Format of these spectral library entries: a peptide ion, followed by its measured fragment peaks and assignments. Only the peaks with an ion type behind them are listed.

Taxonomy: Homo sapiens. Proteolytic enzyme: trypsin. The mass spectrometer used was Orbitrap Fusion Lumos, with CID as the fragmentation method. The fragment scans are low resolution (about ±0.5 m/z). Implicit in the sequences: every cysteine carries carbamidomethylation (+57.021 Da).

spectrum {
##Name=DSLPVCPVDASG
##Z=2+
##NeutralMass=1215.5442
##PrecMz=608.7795
"m/z","norm. int.","Ion"
"288.2","3","a3"
"298.2","23","b3-H2O"
"316.2","9","b3"
"349.2","7","y4"
"413.2","4","b4"
"484.2","3","a5"
"494.3","13","b5-H2O"
"495.2","4","b5-H2O iso1"
"512.3","50","b5"
"513.3","13","b5 iso1"
"527.3","3","y6-H2O"
"545.3","100","y6"
"546.2","25","y6 iso1"
"654.3","15","b6-H2O"
"655.4","4","b6-H2O iso1"
"672.3","71","b6"
"673.3","27","b6 iso1"
"705.3","76","y7"
"706.3","22","y7 iso1"
"868.5","15","b8"
"869.5","10","b8 iso1"
"883.4","4","y9-H2O"
"901.5","38","y9"
"902.5","19","y9 iso1"
"983.5","7","b9"
"1054.5","15","b10"
"1055.6","7","b10 iso1"
}
Reliability: 0.99